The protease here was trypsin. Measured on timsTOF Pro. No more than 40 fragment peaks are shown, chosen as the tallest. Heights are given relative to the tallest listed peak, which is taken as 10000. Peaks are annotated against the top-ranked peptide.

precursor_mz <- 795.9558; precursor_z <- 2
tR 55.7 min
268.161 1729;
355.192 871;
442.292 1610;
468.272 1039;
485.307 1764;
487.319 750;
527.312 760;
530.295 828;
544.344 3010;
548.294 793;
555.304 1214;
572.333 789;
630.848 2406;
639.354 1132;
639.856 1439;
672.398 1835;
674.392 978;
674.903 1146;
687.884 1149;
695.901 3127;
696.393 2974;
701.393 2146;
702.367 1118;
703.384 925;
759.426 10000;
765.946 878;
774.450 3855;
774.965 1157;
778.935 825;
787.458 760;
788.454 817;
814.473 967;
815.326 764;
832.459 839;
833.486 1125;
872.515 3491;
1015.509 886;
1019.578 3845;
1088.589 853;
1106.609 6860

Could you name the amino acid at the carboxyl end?
It is lysine (K).

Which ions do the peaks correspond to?
mz,ion
487.319,y4
544.344,y5 +G
672.398,y6 +Q
759.426,y7 +S
872.515,y8 +L
1019.578,y9 +F
1106.609,y10 +S
639.354,y11^2 +K(+43.01)
695.901,y12^2 +L
485.307,b4
572.333,b5 +S
527.312,y5-NH3
1088.589,y10-H2O
630.848,y11-NH3^2
468.272,b4-NH3
555.304,b5-NH3
701.393,b6-H2O
702.367,b6-NH3
814.473,b7-H2O
639.856,y11^2 M+1

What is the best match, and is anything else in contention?
#1 TVLK(+43.01)SFLSQGQVLK [90%]

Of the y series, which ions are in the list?
y4, y5, y6, y7, y8, y9, y10, y11 and y12.